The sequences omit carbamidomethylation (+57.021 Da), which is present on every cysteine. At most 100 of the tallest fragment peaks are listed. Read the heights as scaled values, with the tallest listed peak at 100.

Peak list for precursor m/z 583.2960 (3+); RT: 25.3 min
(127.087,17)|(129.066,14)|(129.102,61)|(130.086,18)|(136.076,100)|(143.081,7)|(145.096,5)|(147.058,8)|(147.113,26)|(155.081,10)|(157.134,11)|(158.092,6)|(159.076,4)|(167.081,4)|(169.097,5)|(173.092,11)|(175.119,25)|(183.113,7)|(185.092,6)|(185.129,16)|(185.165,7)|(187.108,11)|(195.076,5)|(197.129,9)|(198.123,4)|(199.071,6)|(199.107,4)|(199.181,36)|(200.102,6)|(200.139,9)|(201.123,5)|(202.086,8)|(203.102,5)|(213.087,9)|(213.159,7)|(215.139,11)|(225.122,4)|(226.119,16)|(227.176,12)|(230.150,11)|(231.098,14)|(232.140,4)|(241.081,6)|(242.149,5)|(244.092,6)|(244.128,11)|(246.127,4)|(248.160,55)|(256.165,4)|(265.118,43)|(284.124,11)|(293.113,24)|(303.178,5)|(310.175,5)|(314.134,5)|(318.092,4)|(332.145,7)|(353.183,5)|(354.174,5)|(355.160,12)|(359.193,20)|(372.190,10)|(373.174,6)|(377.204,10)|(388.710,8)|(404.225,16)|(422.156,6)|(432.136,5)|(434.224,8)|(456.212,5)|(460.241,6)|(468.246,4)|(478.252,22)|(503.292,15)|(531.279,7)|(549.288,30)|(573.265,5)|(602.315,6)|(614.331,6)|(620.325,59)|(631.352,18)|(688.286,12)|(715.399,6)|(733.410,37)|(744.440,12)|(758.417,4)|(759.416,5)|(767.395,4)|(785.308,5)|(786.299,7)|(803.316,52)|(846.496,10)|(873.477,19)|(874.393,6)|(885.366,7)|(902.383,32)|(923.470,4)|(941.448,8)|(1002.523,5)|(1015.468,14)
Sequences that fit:
#1 KNEGGSDDVIIAATETK [very strong]
Modified residues: none | Chemical formula: C72H122N20O30 | Mass error: +1.5 ppm | Backbone bonds with an ion: 12 of 16 | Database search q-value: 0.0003 | Neutral mass: 1746.866 Da | Stretches of unproven order: K1-E3, G4-S6
Ions assigned: y1-H2O at 129.102, y1-NH3 at 130.086, y1 at 147.113, b2-NH3 at 226.119, y2-H2O at 230.150, int EGG at 244.092, int AAT at 244.128, y2 at 248.160, int IAA at 256.165, int TET-H2O at 314.134, int SDD at 318.092, int TET at 332.145, b3-H2O at 354.174, b3-NH3 at 355.160, y3-H2O at 359.193, b3 at 372.190, int AATE at 373.174, y3 at 377.204, y4-H2O at 460.241, y4 at 478.252, y5-H2O at 531.279, y5 at 549.288, b6 at 573.265, y6-H2O at 602.315, y6 at 620.325, b7 at 688.286, y7-H2O at 715.399, y7 at 733.410, b8-H2O at 785.308, b8-NH3 at 786.299, b8 at 803.316, y8 at 846.496, a9 at 874.393, b9-NH3 at 885.366, b9 at 902.383, b10 at 1015.468

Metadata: The proteins underwent trypsin digestion. Fragmentation by HCD.